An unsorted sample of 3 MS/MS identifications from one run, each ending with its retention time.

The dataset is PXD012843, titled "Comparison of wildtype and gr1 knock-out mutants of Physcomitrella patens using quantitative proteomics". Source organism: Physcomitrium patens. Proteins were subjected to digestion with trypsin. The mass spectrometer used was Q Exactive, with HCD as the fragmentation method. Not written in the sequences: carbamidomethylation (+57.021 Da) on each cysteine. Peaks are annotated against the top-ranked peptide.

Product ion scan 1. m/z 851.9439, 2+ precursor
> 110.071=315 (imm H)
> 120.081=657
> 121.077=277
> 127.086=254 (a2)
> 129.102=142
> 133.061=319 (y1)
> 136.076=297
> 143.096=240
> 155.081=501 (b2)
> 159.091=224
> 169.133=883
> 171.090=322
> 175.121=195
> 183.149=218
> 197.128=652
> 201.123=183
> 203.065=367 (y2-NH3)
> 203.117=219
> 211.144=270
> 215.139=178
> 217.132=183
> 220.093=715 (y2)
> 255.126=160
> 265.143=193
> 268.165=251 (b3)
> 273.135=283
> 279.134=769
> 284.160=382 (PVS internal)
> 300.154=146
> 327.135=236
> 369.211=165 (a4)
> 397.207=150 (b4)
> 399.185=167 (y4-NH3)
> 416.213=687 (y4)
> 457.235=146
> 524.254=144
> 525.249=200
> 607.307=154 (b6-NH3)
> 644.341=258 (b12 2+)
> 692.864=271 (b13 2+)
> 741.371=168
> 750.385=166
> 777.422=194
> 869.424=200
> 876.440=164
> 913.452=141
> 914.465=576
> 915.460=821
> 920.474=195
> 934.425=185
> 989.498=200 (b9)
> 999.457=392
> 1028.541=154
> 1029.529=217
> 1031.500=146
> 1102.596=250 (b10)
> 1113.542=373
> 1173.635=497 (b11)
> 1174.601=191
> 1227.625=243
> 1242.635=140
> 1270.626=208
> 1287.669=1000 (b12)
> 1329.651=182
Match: GPLENLLDHLANPVSN
Probability: 99%
Recorded at 175.3 min

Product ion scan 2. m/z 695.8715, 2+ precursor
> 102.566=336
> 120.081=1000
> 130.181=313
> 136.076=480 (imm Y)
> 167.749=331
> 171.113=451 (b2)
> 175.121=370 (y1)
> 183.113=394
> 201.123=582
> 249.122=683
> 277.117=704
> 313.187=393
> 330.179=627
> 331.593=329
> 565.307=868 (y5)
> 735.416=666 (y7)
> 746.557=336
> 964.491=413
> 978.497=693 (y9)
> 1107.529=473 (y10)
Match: GIIENEGIGGLYR
Probability: 99%
Recorded at 133.9 min

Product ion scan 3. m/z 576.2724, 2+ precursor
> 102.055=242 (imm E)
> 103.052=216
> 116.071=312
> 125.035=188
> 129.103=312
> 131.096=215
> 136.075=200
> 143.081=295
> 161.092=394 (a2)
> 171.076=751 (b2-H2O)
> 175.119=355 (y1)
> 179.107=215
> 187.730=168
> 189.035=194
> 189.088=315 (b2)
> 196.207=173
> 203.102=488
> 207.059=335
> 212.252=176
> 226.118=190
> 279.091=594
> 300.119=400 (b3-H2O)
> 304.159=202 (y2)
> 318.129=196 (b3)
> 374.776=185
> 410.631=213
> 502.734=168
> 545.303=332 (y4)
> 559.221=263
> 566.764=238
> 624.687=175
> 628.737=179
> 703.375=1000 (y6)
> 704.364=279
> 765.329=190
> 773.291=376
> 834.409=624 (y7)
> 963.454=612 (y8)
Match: STEMGTLQER
Probability: 99%
Recorded at 58.8 min